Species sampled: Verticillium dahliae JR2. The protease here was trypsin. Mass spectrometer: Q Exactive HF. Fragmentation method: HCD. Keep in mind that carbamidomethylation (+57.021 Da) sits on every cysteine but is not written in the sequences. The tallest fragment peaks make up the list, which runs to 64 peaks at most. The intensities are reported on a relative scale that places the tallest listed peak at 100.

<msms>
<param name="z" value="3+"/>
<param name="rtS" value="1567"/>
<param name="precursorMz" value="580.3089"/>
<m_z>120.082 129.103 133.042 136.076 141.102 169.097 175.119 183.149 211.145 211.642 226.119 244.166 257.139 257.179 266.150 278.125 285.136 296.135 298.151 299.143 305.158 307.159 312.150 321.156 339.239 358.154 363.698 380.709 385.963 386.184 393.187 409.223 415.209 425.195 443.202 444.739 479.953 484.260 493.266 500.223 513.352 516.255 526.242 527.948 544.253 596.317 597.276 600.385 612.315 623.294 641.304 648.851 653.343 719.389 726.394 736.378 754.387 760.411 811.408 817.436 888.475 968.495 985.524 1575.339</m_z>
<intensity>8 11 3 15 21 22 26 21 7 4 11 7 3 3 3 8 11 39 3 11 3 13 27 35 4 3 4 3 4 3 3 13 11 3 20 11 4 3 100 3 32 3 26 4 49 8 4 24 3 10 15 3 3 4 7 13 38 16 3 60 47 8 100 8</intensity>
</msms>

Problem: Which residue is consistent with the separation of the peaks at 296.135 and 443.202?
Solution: The interval measures 147.067 and matches phenylalanine (F), residue mass 147.068.

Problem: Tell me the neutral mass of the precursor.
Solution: Computed: 1737.905 Da. Method: (m/z − 1.00728) × 3.

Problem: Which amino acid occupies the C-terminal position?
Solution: Arginine (R)

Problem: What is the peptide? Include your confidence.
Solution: TGHFTPIPAGCSPLKR
Estimated confidence: almost certain, 99%
Alternatives: nothing close

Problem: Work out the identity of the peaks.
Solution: y1 175.119; y4 513.352; y4(2+) 257.179; y5 600.385; y6 760.411; y6(2+) 380.709; y7 817.436; y7(2+) 409.223; y8 888.475; y8(2+) 444.739; y9 985.524; y9(2+) 493.266; b3 296.135; b4 443.202; b5 544.253; b6 641.304; b6(2+) 321.156; b7 754.387; y9-17 968.495; y9-18(2+) 484.260; b3-18 278.125; b4-18 425.195; b5-18 526.242; b6-18 623.294; b6-18(2+) 312.150; b7-18 736.378; a4 415.209; a5 516.255; a7 726.394; internal-PA-28 141.102; internal-PA 169.097; internal-PI-28 183.149; internal-PI 211.145; internal-PAG 226.119; internal-HF-28 257.139; internal-HF 285.136; internal-PLK 339.239; internal-HFT 386.184; imm F 120.082; imm C(cam) 133.042

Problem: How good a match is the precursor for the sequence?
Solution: theoretical_mz=580.3068; error=+3.7 ppm.

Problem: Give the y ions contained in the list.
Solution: y1, y4, y5, y6, y7, y8 and y9.

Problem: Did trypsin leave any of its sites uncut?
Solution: 1 skipped, after K15.